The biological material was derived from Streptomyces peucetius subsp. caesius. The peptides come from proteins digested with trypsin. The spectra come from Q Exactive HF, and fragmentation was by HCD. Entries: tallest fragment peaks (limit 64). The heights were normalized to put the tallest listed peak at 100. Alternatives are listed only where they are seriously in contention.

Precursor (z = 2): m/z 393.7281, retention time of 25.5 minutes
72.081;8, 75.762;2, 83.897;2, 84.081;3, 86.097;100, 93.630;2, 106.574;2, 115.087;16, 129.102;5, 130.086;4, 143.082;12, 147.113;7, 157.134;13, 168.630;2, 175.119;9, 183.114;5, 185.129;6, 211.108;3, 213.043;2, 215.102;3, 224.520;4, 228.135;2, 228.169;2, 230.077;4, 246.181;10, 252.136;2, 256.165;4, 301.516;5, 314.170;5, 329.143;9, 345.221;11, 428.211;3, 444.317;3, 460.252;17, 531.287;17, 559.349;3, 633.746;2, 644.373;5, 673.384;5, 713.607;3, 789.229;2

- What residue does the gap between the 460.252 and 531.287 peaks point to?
  That is a gap of 71.035, so it matches alanine (A) (residue mass 71.037).

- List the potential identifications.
  AALADAVR
P(correct): 0.98

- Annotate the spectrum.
  immonium V at 72.081 | immonium L/I at 86.097 | a2 at 115.087 | b2 at 143.082 | internal-AL-CO at 157.134 | y1 at 175.119 | internal-AL at 185.129 | a3 at 228.169 | b3 at 256.165 | y3 at 345.221 | y4 at 460.252 | y5 at 531.287 | y6 at 644.373

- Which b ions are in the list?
  b2 and b3.

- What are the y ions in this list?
  y1, y3, y4, y5 and y6.